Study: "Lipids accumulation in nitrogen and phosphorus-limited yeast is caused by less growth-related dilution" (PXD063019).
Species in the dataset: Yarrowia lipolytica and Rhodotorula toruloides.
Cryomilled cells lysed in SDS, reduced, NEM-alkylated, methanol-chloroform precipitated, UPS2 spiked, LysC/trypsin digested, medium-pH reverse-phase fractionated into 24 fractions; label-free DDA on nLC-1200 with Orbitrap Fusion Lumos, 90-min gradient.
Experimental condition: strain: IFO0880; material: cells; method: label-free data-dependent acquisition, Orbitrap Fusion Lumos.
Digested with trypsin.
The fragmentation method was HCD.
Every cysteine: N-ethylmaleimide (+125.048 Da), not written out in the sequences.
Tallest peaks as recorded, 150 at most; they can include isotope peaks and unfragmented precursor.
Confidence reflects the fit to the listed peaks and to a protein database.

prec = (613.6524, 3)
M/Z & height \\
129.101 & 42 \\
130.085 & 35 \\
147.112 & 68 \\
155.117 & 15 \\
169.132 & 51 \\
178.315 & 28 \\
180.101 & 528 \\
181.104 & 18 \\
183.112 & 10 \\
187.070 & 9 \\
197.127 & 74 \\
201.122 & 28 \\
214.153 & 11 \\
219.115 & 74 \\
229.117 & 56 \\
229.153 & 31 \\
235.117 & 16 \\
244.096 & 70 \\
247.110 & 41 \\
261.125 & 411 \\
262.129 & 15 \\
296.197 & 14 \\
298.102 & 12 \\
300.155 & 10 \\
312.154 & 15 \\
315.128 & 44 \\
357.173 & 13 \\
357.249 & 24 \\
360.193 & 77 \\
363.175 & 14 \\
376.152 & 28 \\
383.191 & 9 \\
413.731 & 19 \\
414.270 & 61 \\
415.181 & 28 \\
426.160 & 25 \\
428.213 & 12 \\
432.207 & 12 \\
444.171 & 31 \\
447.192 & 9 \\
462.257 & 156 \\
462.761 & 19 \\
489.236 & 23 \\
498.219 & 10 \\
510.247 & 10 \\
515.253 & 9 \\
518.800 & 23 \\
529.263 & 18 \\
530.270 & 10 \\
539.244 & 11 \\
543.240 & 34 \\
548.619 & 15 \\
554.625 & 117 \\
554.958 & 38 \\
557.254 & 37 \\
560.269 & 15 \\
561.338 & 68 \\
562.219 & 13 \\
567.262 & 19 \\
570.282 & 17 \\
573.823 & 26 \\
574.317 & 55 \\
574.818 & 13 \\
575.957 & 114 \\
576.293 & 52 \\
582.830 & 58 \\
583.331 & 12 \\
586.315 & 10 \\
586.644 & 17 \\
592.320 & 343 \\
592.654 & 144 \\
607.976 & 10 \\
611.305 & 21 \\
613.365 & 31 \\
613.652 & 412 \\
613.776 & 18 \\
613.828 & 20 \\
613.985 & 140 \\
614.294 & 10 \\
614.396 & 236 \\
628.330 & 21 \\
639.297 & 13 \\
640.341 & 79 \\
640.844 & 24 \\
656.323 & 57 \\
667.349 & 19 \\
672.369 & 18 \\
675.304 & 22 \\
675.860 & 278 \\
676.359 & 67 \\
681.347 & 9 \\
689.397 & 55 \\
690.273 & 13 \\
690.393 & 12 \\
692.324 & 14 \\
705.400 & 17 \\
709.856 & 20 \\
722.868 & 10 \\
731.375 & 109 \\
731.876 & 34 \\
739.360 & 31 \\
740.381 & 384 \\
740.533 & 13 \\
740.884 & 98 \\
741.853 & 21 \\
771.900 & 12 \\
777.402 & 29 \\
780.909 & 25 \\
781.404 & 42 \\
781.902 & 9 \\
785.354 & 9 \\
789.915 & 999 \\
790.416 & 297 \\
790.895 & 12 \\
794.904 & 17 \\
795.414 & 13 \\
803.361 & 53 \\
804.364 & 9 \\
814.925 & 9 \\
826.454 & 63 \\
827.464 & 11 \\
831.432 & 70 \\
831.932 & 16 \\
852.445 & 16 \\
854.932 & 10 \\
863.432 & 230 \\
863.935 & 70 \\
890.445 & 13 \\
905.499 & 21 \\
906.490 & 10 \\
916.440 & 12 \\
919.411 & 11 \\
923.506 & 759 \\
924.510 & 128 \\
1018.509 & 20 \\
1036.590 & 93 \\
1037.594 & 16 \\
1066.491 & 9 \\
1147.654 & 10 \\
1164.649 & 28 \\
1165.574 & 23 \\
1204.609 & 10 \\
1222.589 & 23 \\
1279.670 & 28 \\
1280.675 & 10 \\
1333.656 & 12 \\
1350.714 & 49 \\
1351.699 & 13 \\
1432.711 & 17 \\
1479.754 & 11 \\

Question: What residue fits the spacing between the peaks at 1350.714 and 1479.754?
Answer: It works out to 129.040, which fits glutamate (E) (residue mass 129.043).

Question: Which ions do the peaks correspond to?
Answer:
y1 +K: 147.11
y3 +PL: 357.25
y4 +G: 414.27
y5 +F: 561.34
y6 +Q: 689.40
y7 +H: 826.45
y7(2+): 413.73
y8 +P: 923.51
y8(2+): 462.26
y9 +L: 1036.59
y9(2+): 518.80
y10 +Q: 1164.65
y10(2+): 582.83
y11 +D: 1279.67
y11(2+): 640.34
y12 +A: 1350.71
y12(2+): 675.86
y13 +E: 1479.75
y13(2+): 740.38
y14(2+) +V: 789.92
y15(2+) +M[+15.9949]: 863.43
y15(3+): 575.96
b2 +IM[+15.9949]: 261.13
b3 +V: 360.19
b4 +E: 489.24
b5 +A: 560.27
b6 +D: 675.30
b7 +Q: 803.36
b8 +L: 916.44
b13(2+): 741.85
y1-18: 129.10
y1-17: 130.09
y6-17: 672.37
y10-17(2+): 574.32
y12-17(2+): 667.35
y13-18(2+): 731.38
y14-18(2+): 780.91
y14-17(2+): 781.40
y15-64(2+): 831.43
b2-64: 197.13
b3-64: 296.20
b6-64: 611.31
b7-64: 739.36
b7-18: 785.35
b8-64: 852.45
b10-17(2+): 567.26
parent-64(3+): 592.32
parent-17(3+): 607.98
parent(3+): 613.65
internal-AD: 187.07
internal-VE-28: 201.12
internal-M[+15.9949]V-28: 219.12
internal-VE: 229.12
internal-PH: 235.12
internal-M[+15.9949]V: 247.11
internal-VEA: 300.16
internal-ADQ: 315.13
internal-DQL: 357.17
internal-PHQ: 363.18
internal-M[+15.9949]VE: 376.15
internal-VEAD: 415.18
internal-ADQL: 428.21
internal-EADQ: 444.17
internal-M[+15.9949]VEA: 447.19
internal-PHQF: 510.25
b2 isotope: 262.13
y8(2+) isotope: 462.76
y10-17(2+) isotope: 574.82
y15(3+) isotope: 576.29
y10(2+) isotope: 583.33
parent-64(3+) isotope: 592.65
parent(3+) isotope: 613.99
y11(2+) isotope: 640.84
y12(2+) isotope: 676.36
y13-18(2+) isotope: 731.88
y13(2+) isotope: 740.88
y14-17(2+) isotope: 781.90
y14(2+) isotope: 790.42
b7 isotope: 804.36
y7 isotope: 827.46
y15-64(2+) isotope: 831.93
y15(2+) isotope: 863.94
y8 isotope: 924.51
y9 isotope: 1037.59
y11 isotope: 1280.68

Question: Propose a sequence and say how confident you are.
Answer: IM[+15.9949]VEADQLPHQFGPLK (prob. 0.99)